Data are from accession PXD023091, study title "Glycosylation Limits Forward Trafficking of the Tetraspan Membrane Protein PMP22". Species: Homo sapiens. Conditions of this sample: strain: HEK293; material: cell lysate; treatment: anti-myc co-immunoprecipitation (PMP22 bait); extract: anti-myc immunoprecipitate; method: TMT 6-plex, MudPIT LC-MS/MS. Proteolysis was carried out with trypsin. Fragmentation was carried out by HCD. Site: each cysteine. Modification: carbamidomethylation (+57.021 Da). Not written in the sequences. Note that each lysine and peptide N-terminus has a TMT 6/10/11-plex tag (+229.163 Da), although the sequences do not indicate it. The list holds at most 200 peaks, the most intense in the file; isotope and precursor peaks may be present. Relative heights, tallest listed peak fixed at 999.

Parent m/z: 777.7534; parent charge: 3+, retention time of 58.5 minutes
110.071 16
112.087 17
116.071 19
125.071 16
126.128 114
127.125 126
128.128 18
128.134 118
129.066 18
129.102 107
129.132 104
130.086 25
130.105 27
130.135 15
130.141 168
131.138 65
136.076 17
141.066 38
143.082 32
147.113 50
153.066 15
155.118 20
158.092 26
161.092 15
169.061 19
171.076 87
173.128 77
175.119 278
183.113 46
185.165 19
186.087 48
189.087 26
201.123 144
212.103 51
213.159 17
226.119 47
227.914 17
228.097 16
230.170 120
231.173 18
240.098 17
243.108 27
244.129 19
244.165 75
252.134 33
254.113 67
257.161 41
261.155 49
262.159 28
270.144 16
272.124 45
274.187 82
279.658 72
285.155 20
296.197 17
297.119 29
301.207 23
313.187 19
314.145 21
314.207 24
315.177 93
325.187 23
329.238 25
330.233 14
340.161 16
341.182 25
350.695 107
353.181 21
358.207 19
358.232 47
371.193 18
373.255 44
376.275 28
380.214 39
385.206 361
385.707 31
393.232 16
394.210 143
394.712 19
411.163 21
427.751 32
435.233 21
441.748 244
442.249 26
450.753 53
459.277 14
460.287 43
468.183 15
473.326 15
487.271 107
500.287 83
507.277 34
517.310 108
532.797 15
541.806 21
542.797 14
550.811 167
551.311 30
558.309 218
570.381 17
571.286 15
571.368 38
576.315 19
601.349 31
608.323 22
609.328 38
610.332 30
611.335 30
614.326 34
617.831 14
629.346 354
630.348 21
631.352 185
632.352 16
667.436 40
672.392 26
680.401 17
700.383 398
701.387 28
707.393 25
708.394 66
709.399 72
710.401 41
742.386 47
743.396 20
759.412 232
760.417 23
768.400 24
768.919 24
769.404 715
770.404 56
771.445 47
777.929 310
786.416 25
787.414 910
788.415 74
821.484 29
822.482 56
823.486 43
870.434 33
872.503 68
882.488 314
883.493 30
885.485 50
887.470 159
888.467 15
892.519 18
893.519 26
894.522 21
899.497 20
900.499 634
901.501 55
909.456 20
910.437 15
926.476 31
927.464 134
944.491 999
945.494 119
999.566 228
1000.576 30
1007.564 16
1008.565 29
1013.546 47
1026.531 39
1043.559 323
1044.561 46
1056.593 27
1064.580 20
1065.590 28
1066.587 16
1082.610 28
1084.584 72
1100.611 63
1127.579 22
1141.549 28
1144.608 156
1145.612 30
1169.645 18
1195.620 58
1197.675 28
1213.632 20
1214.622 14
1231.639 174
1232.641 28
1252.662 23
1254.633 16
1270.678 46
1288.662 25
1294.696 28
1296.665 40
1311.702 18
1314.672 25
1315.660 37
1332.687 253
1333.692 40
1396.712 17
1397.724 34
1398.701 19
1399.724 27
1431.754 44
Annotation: 175.12 y1, 274.19 y2, 373.26 y3, 460.29 y4, 517.31 y5, 631.35 y6, 759.41 y7, 887.47 y8, 944.49 y9, 1043.56 y10, 1144.61 y11, 1231.64 y12, 1332.69 y13, 1431.75 y14, 358.23 b1, 487.27 b2, 558.31 b3, 629.35 b4, 700.38 b5, 787.41 b6, 900.50 b7, 999.57 b8, 1100.61 b9, 158.09 y1-17, 257.16 y2-17, 500.29 y5-17, 614.33 y6-17, 742.39 y7-17, 435.23 y8-18^2, 926.48 y9-18, 927.46 y9-17, 1026.53 y10-17, 1127.58 y11-17, 1213.63 y12-18, 1314.67 y13-18, 1315.66 y13-17, 611.34 b4-18, 769.40 b6-18, 882.49 b7-18, 1082.61 b9-18, 1169.65 b10-18, 1270.68 b11-18, 330.23 a1, 459.28 a2, 601.35 a4, 672.39 a5, 872.50 a7, 143.08 AA internal, 161.09 TS-28 internal, 171.08 TS-18 internal, 173.13 SL-28 internal, 183.11 SL-18 internal, 185.17 LV-28 internal, 186.09 GQ internal, 189.09 TS internal, 201.12 SL internal, 213.16 LV internal, 226.12 GSV-18 internal, 243.11 QN internal, 244.13 GSV internal, 254.11 EAA-18 internal, 272.12 EAA internal, 285.16 VGQ internal, 296.20 LVT-18 internal, 314.15 GQQ internal, 314.21 LVT internal, 112.09 imm R-17, 230.17 whole tag, 126.13 reporter, 127.13 reporter, 128.13 reporter, 128.13 reporter, 129.13 reporter, 130.14 reporter, 130.14 reporter, 131.14 reporter, 231.17 whole tag iso1, 630.35 b4 iso1, 632.35 y6 iso1, 701.39 b5 iso1, 743.40 y7-17 iso1, 760.42 y7 iso1, 770.40 b6-18 iso1, 788.42 b6 iso1, 883.49 b7-18 iso1, 888.47 y8 iso1, 901.50 b7 iso1, 945.49 y9 iso1, 1000.58 b8 iso1, 1044.56 y10 iso1, 1145.61 y11 iso1, 1232.64 y12 iso1, 1333.69 y13 iso1
Call: QEAAASLVTSTVGQQNGSVVR
Reliability: 99%
Other candidates: -
Mods: only the fixed ones
Elemental formula: C94[13C]4H168N29[15N]O35
Calculated monoisotopic mass: 2330.2393 Da
Precursor error: -0.4 ppm
Explained intensity: 70%
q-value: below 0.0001
Protein match: Host cell factor 1 (HCFC1, P51610)
Species: Homo sapiens
Measured neutral mass: 2330.238 Da
Order taken from the database: none